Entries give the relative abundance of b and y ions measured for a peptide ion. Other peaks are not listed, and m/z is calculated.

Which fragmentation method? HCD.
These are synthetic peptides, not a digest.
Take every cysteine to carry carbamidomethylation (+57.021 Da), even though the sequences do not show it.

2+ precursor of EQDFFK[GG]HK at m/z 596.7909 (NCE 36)
picco 147.113: 250 y1
picco 258.108: 100 b2
picco 284.172: 1000 y2
picco 337.193: 50 y4^2+
picco 373.135: 80 b3
picco 410.727: 140 y5^2+
picco 468.240: 80 y6^2+
picco 526.310: 590 y3
picco 673.378: 600 y4
picco 820.446: 370 y5
picco 935.473: 590 y6

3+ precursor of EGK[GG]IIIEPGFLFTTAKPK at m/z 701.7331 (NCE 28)
picco 147.113: 110 y1
picco 244.166: 190 y2
picco 372.261: 50 y3
picco 396.734: 70 y7^2+
picco 429.209: 230 b3
picco 443.298: 30 y4
picco 453.276: 60 y8^2+
picco 526.811: 50 y9^2+
picco 542.293: 130 b4
picco 544.345: 170 y5
picco 599.827: 80 b10^2+
picco 603.848: 1000 y11^2+
picco 645.393: 370 y6
picco 655.377: 70 b5
picco 656.369: 80 b11^2+
picco 668.369: 190 y12^2+
picco 724.911: 200 y13^2+
picco 768.461: 120 b6
picco 781.453: 300 y14^2+
picco 792.461: 620 y7
picco 837.995: 230 y15^2+
picco 897.504: 200 b7
picco 905.545: 240 y8
picco 1051.578: 90 b9
picco 1052.614: 90 y9
picco 1109.635: 100 y10
picco 1198.647: 100 b10
picco 1206.688: 370 y11
picco 1311.731: 40 b11
picco 1335.731: 50 y12

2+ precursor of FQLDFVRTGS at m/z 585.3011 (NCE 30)
picco 276.134: 620 b2
picco 389.218: 50 b3
picco 420.220: 140 y4
picco 504.245: 20 b4
picco 511.767: 20 y9^2+
picco 519.289: 110 y5
picco 666.357: 270 y6
picco 781.384: 470 y7
picco 894.468: 1000 y8
picco 906.483: 20 b7
picco 1022.527: 40 y9

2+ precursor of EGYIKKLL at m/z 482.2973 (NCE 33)
picco 132.102: 740 y1
picco 187.071: 240 b2
picco 245.186: 350 y2
picco 307.734: 130 y5^2+
picco 350.135: 460 b3
picco 360.208: 30 b6^2+
picco 373.281: 610 y3
picco 389.265: 360 y6^2+
picco 416.750: 400 b7^2+
picco 417.776: 540 y7^2+
picco 463.219: 70 b4
picco 501.376: 1000 y4
picco 591.314: 30 b5
picco 614.460: 460 y5
picco 719.409: 240 b6
picco 777.523: 100 y6
picco 832.493: 380 b7
picco 834.545: 90 y7

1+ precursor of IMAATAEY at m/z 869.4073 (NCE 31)
picco 182.081: 410 y1
picco 245.132: 950 b2
picco 311.124: 120 y2
picco 316.169: 1000 b3
picco 387.206: 310 b4
picco 488.254: 100 b5
picco 559.291: 190 b6
picco 688.333: 120 b7

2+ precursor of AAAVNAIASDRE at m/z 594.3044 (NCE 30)
picco 143.081: 320 b2
picco 214.119: 1000 b3
picco 304.162: 130 y2
picco 313.187: 190 b4
picco 419.188: 60 y3
picco 427.230: 90 b5
picco 438.215: 10 y8^2+
picco 487.749: 20 y9^2+
picco 498.267: 150 b6
picco 506.221: 290 y4
picco 577.258: 900 y5
picco 611.351: 40 b7
picco 690.342: 630 y6
picco 761.379: 390 y7
picco 875.422: 930 y8
picco 974.490: 160 y9
picco 1045.527: 90 y10